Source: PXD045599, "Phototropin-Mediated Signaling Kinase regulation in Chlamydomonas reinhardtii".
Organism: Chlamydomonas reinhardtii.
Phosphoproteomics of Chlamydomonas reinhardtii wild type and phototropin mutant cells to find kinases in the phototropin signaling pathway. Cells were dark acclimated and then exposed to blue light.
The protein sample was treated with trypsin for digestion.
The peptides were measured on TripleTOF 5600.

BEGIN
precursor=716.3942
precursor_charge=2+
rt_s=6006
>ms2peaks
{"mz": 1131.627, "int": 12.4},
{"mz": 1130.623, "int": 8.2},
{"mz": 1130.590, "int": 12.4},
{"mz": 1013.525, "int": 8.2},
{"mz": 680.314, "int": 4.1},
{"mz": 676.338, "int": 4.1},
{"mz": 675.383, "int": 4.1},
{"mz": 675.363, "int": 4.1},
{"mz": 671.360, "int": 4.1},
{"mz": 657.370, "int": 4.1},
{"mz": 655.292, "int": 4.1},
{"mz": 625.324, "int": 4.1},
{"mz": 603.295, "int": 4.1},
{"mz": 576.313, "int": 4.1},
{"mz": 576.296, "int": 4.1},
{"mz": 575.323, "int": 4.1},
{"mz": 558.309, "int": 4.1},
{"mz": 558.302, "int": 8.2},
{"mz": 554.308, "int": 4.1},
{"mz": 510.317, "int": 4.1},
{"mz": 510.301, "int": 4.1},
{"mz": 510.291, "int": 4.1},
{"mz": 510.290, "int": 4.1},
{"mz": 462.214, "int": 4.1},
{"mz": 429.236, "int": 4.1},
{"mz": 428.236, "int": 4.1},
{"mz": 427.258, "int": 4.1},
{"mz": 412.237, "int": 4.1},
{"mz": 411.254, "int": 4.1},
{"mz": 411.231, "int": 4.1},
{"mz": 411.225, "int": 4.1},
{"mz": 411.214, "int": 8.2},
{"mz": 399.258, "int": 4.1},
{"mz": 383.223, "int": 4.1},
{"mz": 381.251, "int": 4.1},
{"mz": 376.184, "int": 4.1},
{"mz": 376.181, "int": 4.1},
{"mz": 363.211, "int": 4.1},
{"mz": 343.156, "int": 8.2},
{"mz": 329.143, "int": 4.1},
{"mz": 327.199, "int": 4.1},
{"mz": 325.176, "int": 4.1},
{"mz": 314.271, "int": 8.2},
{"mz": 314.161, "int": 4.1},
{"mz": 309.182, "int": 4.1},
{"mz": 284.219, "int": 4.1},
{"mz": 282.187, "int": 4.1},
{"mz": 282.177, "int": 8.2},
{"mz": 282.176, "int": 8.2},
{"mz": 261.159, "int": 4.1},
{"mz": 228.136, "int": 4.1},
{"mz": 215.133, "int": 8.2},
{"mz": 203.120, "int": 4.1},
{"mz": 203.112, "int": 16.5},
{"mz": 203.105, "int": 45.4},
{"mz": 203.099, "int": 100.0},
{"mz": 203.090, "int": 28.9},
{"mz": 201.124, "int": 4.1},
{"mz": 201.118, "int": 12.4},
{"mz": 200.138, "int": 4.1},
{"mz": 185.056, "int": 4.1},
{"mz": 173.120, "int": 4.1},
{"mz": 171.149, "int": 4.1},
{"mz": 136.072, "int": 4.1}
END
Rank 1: VTVVEFLDNIVPS - 70%
Annotated peaks:
m/z 201.124: b(2)
m/z 203.105: y(2)
m/z 282.177: b(3)-H2O
m/z 381.251: b(4)-H2O
m/z 399.258: b(4)
m/z 510.291: b(5)-H2O
m/z 657.370: b(6)-H2O
m/z 675.363: b(6)
m/z 1130.623: b(10)